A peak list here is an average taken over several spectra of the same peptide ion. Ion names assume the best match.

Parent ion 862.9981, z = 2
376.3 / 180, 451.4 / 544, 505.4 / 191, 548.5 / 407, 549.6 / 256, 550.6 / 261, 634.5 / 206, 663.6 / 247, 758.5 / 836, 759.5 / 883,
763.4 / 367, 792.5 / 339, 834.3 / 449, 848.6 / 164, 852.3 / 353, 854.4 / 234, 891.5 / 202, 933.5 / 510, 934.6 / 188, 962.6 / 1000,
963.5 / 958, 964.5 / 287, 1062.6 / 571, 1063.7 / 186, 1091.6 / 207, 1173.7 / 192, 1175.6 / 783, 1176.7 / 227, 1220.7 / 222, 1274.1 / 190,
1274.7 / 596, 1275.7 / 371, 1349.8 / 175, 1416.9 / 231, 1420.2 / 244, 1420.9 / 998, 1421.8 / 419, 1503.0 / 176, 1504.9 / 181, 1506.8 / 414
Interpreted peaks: y1 at 451.4; y2 at 550.6; y3 at 663.6; y4 at 792.5; y5 at 891.5; y6 at 962.6; y7 at 1091.6; y8 at 1220.7; y9 at 1349.8; b1 at 376.3; b2 at 505.4; b3 at 634.5; b4 at 763.4; b5 at 834.3; b6 at 933.5; b7 at 1062.6; b8 at 1175.6; b9 at 1274.7; precursor-H2O 2+ at 854.4; b6 isotope at 934.6; b7 isotope at 1063.7; b8 isotope at 1176.7; b9 isotope at 1275.7
Rank 1: (itraq8)-AEEEAVEIVK(itraq8)
Confidence: 0.99
Other contenders: none
Explained intensity: 53%
Bond coverage: 9 of 9

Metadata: Organism: Arabidopsis thaliana. Fragmentation by CID. Fragment masses are of low resolution, good to about 0.5 m/z.